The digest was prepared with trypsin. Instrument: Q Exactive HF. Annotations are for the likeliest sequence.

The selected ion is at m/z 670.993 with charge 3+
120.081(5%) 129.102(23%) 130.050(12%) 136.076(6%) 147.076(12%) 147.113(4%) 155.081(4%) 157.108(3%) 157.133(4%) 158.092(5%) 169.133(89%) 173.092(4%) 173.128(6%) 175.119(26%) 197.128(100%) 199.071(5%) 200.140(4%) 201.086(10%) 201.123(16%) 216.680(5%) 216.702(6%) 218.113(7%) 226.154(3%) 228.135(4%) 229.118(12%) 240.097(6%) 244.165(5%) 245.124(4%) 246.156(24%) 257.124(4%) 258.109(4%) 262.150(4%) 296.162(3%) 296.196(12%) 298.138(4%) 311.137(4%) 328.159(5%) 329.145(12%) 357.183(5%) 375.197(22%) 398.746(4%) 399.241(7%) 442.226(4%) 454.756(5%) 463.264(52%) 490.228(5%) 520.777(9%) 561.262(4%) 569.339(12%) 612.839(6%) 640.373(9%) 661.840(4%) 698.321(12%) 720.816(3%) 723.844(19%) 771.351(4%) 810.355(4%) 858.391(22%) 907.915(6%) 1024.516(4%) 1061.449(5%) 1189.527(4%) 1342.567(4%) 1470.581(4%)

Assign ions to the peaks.
y1+ +R	175.119
y2+ +A	246.156
y3+ +E	375.197
y4+ +D	490.228
y5+ +A	561.262
y6+ +H	698.321
y10+	1189.527
y12++ +TR	723.844
y15++ +PGD	858.391
y16++ +V	907.915
b2+ +PV	197.128
b3+ +V	296.196
y1-H2O+	157.108
y1-NH3+	158.092
y3-H2O+	357.183
a2+	169.133
PG internal	155.081
EA-CO internal	173.092
EA internal	201.086
immonium Y	136.076

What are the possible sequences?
{"PVVPGDTRQAYEHADEAR": "very strong, 99%"}

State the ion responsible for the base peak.
m/z 197.128 = b2+; the first 2 residues (PV), charge 1+.